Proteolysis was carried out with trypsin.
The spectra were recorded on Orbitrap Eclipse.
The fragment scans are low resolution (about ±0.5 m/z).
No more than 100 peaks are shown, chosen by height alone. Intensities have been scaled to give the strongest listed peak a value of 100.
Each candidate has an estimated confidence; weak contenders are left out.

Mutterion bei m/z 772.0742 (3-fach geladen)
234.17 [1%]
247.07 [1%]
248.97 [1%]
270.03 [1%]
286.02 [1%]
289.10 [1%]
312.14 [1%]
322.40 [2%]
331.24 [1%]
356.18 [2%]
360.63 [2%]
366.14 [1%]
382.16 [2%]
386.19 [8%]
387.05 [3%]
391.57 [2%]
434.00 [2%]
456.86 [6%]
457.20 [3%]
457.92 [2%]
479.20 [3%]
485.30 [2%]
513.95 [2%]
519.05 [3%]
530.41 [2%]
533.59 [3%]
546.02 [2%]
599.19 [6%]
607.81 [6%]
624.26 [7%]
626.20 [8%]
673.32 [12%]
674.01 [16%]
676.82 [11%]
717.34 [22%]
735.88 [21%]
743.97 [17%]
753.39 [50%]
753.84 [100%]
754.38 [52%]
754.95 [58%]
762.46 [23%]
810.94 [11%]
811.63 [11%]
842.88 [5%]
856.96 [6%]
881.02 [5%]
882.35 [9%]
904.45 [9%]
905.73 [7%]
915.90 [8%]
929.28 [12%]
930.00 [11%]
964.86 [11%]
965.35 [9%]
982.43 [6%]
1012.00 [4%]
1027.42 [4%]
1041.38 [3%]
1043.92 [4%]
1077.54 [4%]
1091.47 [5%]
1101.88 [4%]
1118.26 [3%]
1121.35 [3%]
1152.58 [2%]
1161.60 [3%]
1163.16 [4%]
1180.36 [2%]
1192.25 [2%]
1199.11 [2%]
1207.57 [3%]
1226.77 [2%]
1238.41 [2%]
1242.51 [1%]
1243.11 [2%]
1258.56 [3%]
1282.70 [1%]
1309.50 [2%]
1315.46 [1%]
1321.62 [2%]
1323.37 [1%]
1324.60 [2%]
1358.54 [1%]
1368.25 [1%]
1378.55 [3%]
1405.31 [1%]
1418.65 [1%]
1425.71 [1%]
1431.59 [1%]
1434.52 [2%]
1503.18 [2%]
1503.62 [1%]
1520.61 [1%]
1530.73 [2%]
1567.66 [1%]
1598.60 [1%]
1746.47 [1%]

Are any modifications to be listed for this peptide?
No, nothing to report.

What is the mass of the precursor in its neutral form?
2313.201 Da; that is (m/z − 1.00728) times 3.

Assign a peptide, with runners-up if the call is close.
{"TAGFIMGILSMAGALYFIAPNR": "99%"}

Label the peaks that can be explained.
753.39 [y14-H2O++], 762.46 [y14++], 717.34 [y6+], 929.28 [b18++], 964.86 [b19++], 904.45 [b9+], 626.20 [b13++], 386.19 [y3+], 457.20 [y4+], 387.05 [y3+ isotope]

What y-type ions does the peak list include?
y3, y4, y6 and y14.

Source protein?
Mitochondrial intermembrane space import and assembly protein 40 (MIA40, P36046), residues 47 to 68.